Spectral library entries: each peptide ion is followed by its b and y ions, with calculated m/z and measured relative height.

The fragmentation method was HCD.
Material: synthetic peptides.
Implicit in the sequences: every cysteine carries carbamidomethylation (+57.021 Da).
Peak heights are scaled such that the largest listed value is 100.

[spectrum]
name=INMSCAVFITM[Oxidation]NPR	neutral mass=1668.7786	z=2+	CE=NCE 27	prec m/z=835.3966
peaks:
175.119(7.9)(y1) 228.134(52.4)(b2) 272.172(12.7)(y2) 359.175(14.3)(b3)
386.215(11.1)(y3) 446.207(3.2)(b4) 533.250(7.9)(y4) 634.298(52.4)(y5)
677.275(7.9)(b6) 747.382(31.7)(y6) 776.343(11.1)(b7) 894.450(100.0)(y7)
923.411(9.5)(b8) 993.519(39.7)(y8) 1064.556(30.2)(y9) 1224.586(27.0)(y10)
1311.618(39.7)(y11) 1442.659(12.7)(y12)

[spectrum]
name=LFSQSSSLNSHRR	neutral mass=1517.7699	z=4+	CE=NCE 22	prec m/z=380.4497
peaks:
175.119(2.0)(y1) 261.160(13.0)(b2) 278.159(2.0)(y4(2+)) 290.495(3.0)(y7(3+))
319.506(2.0)(y8(3+)) 335.181(13.0)(y5(2+)) 348.192(3.0)(b3) 348.516(1.0)(y9(3+))
391.723(26.0)(y6(2+)) 435.239(100.0)(y7(2+)) 469.236(2.0)(y12(3+)) 476.250(4.0)(b4)
478.755(53.0)(y8(2+)) 522.271(27.0)(y9(2+)) 563.282(3.0)(b5) 586.300(4.0)(y10(2+))
629.816(3.0)(y11(2+))

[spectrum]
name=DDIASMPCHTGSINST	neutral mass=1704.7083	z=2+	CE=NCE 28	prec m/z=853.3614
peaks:
104.052(3.0)(immonium M) 120.066(4.0)(y1) 207.098(10.0)(y2) 231.061(13.0)(b2)
321.140(10.0)(y3) 344.145(61.0)(b3) 415.182(22.0)(b4) 502.214(20.0)(b5)
537.238(7.0)(y10(2+)) 633.255(8.0)(b6) 816.385(12.0)(y8) 1073.468(100.0)(y10)
1204.509(14.0)(y11) 1272.498(5.0)(b12) 1291.541(24.0)(y12) 1362.578(11.0)(y13)
1385.582(6.0)(b13)

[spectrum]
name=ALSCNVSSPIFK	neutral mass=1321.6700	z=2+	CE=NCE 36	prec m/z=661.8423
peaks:
147.113(20.0)(y1) 185.128(53.0)(b2) 272.160(10.0)(b3) 294.181(82.0)(y2)
407.265(6.0)(y3) 432.191(1.0)(b4) 504.318(100.0)(y4) 526.266(2.0)(y9(2+))
546.234(2.0)(b5) 591.350(32.0)(y5) 626.324(1.0)(y11(2+)) 645.302(2.0)(b6)
678.382(73.0)(y6) 777.451(26.0)(y7) 891.493(32.0)(y8) 1051.524(8.0)(y9)
1138.556(18.0)(y10)

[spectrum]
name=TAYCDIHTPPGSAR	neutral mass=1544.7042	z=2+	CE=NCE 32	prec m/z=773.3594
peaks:
173.092(7.0)(b2) 175.119(7.0)(y1) 246.156(2.0)(y2) 333.188(1.0)(y3)
336.155(7.0)(b3) 390.210(2.0)(y4) 411.714(3.0)(y8(2+)) 468.257(2.0)(y9(2+))
487.262(8.0)(y5) 496.186(2.0)(b4) 584.315(100.0)(y6) 605.785(9.0)(y11(2+))
611.213(12.0)(b5) 685.363(35.0)(y7) 687.317(13.0)(y12(2+)) 722.836(2.0)(y13(2+))
724.297(4.0)(b6) 822.422(38.0)(y8) 861.356(13.0)(b7) 935.506(10.0)(y9)
962.404(18.0)(b8) 1050.533(9.0)(y10) 1210.563(8.0)(y11) 1373.627(2.0)(y12)

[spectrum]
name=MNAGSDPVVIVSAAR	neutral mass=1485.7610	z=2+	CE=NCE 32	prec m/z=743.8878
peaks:
175.119(5.0)(y1) 246.091(39.0)(b2) 246.156(2.0)(y2) 317.128(16.0)(b3)
317.193(2.0)(y3) 374.149(3.0)(b4) 404.225(14.0)(y4) 456.287(6.0)(y9(2+))
461.181(2.0)(b5) 503.294(17.0)(y5) 576.208(4.0)(b6) 616.378(25.0)(y6)
715.446(22.0)(y7) 772.329(1.0)(b8) 814.515(6.0)(y8) 911.567(100.0)(y9)
1026.594(22.0)(y10) 1113.626(13.0)(y11) 1170.648(27.0)(y12) 1241.685(19.0)(y13)
1355.728(2.0)(y14)

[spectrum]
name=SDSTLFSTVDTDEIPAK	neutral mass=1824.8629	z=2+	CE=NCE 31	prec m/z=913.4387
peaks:
147.113(10.0)(y1) 203.066(13.0)(b2) 218.150(6.0)(y2) 290.098(6.0)(b3)
315.203(100.0)(y3) 391.146(11.0)(b4) 428.287(13.0)(y4) 504.230(13.0)(b5)
557.329(8.0)(y5) 651.298(7.0)(b6) 672.356(5.0)(y6) 773.404(9.0)(y7)
888.431(22.0)(y8) 987.499(16.0)(y9) 1088.547(16.0)(y10) 1175.579(40.0)(y11)
1322.647(34.0)(y12) 1435.731(4.0)(y13)

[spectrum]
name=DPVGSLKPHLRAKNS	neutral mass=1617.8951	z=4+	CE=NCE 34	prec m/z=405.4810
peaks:
106.050(37.0)(y1) 213.087(20.0)(b2) 220.093(6.0)(y2) 308.179(12.0)(y8(3+))
312.155(3.0)(b3) 344.709(4.0)(y6(2+)) 350.877(1.0)(y9(3+)) 369.177(1.0)(b4)
388.572(3.0)(y10(3+)) 413.238(30.0)(y7(2+)) 417.582(11.0)(y11(3+)) 424.579(2.0)(b12(3+))
436.590(44.0)(y12(3+)) 456.209(1.0)(b5) 461.764(100.0)(y8(2+)) 467.277(11.0)(b13(3+))
469.612(17.0)(y13(3+)) 501.963(6.0)(y14(3+)) 525.812(15.0)(y9(2+)) 575.326(5.0)(y5)
582.354(5.0)(y10(2+)) 625.870(6.0)(y11(2+)) 654.381(28.0)(y12(2+)) 688.410(11.0)(y6)
703.915(4.0)(y13(2+)) 825.469(6.0)(y7) 922.522(18.0)(y8)

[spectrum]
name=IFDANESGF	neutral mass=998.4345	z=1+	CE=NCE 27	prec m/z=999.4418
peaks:
166.086(10.0)(y1) 223.108(9.0)(y2) 261.160(29.0)(b2) 310.140(23.0)(y3)
376.187(84.0)(b3) 439.182(12.0)(y4) 447.224(37.0)(b4) 553.225(34.0)(y5)
561.267(46.0)(b5) 624.262(15.0)(y6) 690.309(100.0)(b6) 739.289(13.0)(y7)
777.341(32.0)(b7) 834.363(14.0)(b8) 886.358(8.0)(y8)